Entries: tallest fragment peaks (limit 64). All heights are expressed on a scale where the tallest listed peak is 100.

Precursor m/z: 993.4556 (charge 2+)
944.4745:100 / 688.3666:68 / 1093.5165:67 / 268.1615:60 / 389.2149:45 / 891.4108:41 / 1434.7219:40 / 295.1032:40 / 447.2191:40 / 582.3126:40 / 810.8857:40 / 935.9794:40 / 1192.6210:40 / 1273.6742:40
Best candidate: T[Phospho]LAEGQNVEFEIQDGQK - 90%
Mods: phosphorylation on T1
Chemical formula: C81H129N22O34P
Calculated mass: 1984.8779 Da
Cleavages seen: 5 of 16
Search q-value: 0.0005
Source protein: Cold shock-like protein CspC (cspC, P0A9Y8)
Location: 43-59
Organism: Escherichia coli
Observed mass: 1984.897 Da
Labelled peaks: 447.22 is y4 | 688.37 is y6 | 1093.52 is y9 | 810.89 is y14^2 | 295.10 is b2 | 268.16 is b3-H3PO4 | 944.47 is prec-H3PO4^2

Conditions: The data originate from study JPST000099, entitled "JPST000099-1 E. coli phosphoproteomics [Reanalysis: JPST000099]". Species: Escherichia coli. Conditions of this sample: extract: phosphopeptide enrichment. The digestion used trypsin. Spectra from TripleTOF 5600.